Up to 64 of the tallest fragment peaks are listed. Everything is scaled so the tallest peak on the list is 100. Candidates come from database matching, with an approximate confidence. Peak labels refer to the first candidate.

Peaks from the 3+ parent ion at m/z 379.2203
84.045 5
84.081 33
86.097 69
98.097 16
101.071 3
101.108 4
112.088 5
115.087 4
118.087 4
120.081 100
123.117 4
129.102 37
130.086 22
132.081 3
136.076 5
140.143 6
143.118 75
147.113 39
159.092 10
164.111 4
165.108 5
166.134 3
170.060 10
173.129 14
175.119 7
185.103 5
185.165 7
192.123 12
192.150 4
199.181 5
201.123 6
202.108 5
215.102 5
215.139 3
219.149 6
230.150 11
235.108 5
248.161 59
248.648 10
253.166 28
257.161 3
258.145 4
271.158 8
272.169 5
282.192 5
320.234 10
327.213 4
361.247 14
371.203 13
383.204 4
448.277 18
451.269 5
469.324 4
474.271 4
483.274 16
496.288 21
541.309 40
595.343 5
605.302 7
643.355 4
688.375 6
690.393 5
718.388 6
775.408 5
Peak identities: 84.081 (imm K-NH3) | 86.097 (imm L/I) | 101.108 (imm K) | 112.088 (imm R-NH3) | 120.081 (imm F) | 129.102 (y1-H2O+) | 130.086 (y1-NH3+) | 143.118 (a1+) | 147.113 (y1+) | 164.111 (b2++) | 173.129 (internal-SI-CO) | 201.123 (internal-SI) | 215.102 (internal-VD) | 215.139 (internal-IT) | 230.150 (y2-H2O+) | 235.108 (internal-FS) | 248.161 (y2+) | 271.158 (b4++) | 327.213 (b2+) | 361.247 (y3+) | 371.203 (internal-RVD) | 448.277 (y4+) | 474.271 (y8-H2O++) | 483.274 (y8++) | 541.309 (b4+) | 595.343 (y5+) | 688.375 (b5+) | 775.408 (b6+)
Candidates:
  [Carbamidomethyl]-IRVDFSITK: probable
Theoretical neutral mass: 1134.6397 Da | Precursor error: -0.6 ppm | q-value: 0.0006 | Protein: Transformer-2 protein homolog beta (TRA2B, P62995) | Protein positions: 189-197 | Species: Homo sapiens | Precursor neutral mass: 1134.639 Da | Residues whose order the peaks leave open: V3-D4

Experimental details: The sample was sourced from Homo sapiens. Co-immunoprecipitation of the RNA-binding protein QKI5 from nuclear lysates of THP-1 monocytic leukemia cells, followed by LC-MS/MS, to identify QKI5-interacting proteins. QKI5 pull-downs are compared with an IgG control pull-down. Recorded for this sample: strain: THP-1; material: nuclear lysate; treatment: anti-QKI5 immunoprecipitation. Digestion enzyme: trypsin. The instrument was Q Exactive, and the fragmentation method was HCD.